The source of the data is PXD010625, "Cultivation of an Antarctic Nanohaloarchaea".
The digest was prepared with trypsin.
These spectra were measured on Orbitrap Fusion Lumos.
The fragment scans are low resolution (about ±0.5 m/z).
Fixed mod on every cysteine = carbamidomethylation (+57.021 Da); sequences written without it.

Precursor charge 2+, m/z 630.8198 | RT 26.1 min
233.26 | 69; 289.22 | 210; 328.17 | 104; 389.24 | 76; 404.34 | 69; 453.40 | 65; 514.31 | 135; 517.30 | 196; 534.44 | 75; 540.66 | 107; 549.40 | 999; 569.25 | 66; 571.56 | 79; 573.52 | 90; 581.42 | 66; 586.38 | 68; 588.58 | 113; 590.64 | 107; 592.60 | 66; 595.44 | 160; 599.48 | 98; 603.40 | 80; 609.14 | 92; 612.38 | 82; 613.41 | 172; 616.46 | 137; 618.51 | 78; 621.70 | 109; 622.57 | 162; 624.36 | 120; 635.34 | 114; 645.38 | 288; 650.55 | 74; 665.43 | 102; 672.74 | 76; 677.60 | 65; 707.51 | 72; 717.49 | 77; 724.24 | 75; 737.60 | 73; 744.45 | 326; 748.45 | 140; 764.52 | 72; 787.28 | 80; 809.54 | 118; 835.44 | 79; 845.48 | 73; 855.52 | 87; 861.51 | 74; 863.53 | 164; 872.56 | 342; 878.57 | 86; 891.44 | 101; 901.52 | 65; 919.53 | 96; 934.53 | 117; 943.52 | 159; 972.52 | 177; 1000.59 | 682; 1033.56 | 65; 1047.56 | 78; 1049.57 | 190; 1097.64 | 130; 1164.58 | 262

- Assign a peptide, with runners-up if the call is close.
  YPGAQVQIDNR
ID confidence: 99%

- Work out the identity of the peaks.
  y2 289.22 | y3 404.34 | y5 645.38 | y6 744.45 | y7 872.56 | y8 943.52 | y9 1000.59 | y10 1097.64 | y10²⁺ 549.40 | b4 389.24 | b6 616.46 | b9 972.52 | y7-NH3 855.52 | a2 233.26 | y4 or b5 517.30 | prec-H2O²⁺ 621.70

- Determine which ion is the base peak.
  The peak at m/z 549.40 is assigned to y10²⁺, which represents the last 10 residues (PGAQVQIDNR), charge 2+.

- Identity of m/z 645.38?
  Ion y5 is the peak at m/z 645.38: the last 5 residues (QIDNR), charge 1+.

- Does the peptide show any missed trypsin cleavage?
  The peptide contains none.